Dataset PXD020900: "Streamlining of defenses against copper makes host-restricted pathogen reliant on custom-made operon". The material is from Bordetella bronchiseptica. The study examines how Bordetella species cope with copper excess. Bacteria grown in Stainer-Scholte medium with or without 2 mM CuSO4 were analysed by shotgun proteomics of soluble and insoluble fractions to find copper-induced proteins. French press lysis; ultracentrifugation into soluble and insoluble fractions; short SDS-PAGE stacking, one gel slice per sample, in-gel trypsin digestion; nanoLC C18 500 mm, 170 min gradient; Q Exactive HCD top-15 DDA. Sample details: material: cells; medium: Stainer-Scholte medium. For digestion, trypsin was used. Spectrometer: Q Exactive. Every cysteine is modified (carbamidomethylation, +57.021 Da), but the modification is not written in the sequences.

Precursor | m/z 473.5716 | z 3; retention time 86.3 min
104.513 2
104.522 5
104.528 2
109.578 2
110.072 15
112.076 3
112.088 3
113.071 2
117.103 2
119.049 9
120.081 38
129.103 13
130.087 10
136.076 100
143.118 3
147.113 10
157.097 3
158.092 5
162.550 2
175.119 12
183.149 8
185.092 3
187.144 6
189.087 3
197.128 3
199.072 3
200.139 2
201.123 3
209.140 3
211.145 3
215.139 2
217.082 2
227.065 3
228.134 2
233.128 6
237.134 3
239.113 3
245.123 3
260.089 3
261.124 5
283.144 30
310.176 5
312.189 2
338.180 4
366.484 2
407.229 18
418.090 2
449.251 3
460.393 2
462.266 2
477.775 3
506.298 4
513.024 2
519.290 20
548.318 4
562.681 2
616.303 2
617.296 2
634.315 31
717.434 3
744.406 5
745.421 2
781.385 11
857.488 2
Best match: M(+15.99)TDTPITHVPYK (prob. 0.99)
Mods: oxidation on M1
Chemical formula: C63H99N15O20S
Calculated monoisotopic mass: 1417.6912 Da
Precursor mass error: +1.3 ppm
Backbone bonds with an ion: 7 of 11
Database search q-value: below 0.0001
Protein's organism: Bordetella bronchiseptica
Neutral mass: 1417.693 Da
Order not shown by the fragments: M1-T4, T7-H8
Peak labels: 110.072: imm(H) | 129.103: y1-18 | 130.087: y1-17 | 136.076: imm(Y) | 147.113: y1 | 183.149: int PI-28 | 185.092: b2-64 | 187.144: int IT-28 | 189.087: int TD-28 | 197.128: int VP | 199.072: int TD-18 | 209.140: int HV-28 | 211.145: int PI | 215.139: int IT | 217.082: int TD | 233.128: int PY-28 | 237.134: int HV | 239.113: int TH | 261.124: int PY | 310.176: y2 | 338.180: int THV | 407.229: y3 | 449.251: int PITH | 477.775: y8(2+) | 506.298: y4 | 519.290: y9-18(2+) | 548.318: int PITHV | 744.406: y6 | 857.488: y7